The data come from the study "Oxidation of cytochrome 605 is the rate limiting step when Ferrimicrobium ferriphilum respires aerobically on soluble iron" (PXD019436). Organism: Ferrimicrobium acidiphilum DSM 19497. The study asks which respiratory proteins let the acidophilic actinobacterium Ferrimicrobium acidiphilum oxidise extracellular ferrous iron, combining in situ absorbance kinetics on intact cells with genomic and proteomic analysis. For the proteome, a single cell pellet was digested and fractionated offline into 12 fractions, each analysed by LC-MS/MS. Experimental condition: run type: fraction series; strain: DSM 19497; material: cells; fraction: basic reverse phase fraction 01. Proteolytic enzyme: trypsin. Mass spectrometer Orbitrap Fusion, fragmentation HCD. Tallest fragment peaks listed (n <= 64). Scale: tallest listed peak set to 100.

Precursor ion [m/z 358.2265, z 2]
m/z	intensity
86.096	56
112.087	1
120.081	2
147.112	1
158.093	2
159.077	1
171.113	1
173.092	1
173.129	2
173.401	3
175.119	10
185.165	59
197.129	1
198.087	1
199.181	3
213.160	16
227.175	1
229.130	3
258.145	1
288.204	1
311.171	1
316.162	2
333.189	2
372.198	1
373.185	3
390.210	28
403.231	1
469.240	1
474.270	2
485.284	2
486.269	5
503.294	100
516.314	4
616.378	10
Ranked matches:
1. VILGSAR (99%)
Chemical formula: C31H58N10O9; Error: -0.5 ppm; Bond coverage: 5 of 6; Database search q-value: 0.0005; Stretches of unproven order: S5-A6
Peak annotations: immonium L/I (86.096), immonium R-NH3 (112.087), y(1)-NH3+ (158.093), SA internal (159.077), LG internal (171.113), y(1)+ (175.119), a(2)+ (185.165), IL-CO internal (199.181), b(2)+ (213.160), IL internal (227.175), y(2)-NH3+ (229.130), LGS internal (258.145), y(3)-NH3+ (316.162), y(3)+ (333.189), y(4)-H2O+ (372.198), y(4)-NH3+ (373.185), y(4)+ (390.210), y(5)-H2O+ (485.284), y(5)-NH3+ (486.269), y(5)+ (503.294), y(6)+ (616.378)